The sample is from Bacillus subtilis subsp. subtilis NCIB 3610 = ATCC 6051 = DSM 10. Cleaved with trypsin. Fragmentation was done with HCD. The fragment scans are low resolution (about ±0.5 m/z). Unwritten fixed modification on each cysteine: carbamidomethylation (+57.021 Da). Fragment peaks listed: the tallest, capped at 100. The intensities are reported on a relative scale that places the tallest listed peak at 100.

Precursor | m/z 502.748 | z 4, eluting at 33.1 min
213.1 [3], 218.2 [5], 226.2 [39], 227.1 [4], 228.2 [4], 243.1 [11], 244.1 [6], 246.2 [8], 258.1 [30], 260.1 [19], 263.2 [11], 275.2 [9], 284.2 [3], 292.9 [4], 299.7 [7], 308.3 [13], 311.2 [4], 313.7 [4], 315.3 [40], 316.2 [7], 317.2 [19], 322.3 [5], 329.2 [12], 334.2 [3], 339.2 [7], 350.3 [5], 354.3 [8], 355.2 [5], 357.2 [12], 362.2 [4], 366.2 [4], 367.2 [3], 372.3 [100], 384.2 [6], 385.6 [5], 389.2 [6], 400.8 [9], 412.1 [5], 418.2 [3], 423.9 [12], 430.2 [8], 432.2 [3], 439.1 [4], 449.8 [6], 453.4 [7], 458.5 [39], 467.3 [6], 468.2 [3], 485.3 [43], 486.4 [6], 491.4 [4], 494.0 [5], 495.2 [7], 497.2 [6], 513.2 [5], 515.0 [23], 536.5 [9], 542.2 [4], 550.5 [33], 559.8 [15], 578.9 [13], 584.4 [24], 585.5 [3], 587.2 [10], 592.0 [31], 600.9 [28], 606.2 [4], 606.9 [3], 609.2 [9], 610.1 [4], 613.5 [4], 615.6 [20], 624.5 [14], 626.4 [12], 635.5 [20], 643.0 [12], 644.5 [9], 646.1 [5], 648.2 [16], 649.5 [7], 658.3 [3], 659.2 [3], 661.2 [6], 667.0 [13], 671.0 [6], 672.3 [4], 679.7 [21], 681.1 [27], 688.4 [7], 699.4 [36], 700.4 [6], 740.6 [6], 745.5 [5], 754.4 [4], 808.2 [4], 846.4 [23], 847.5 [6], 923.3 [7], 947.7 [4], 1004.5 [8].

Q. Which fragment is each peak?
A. y_2 at 218.2, y_3 at 315.3, y_4 at 430.2, y_6 at 648.2, b_3 at 334.2, b_6^2 at 372.3, b_7^2 at 400.8, b_8^2 at 458.5, b_9^2 at 515.0, b_10^2 at 550.5, b_11^2 at 600.9, b_12^2 at 681.1, y_12-18^2 at 624.5

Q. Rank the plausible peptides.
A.
1. FADRRPGDIATCFADPAK (99%)

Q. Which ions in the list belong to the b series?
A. b3, b6, b7, b8, b9, b10, b11 and b12.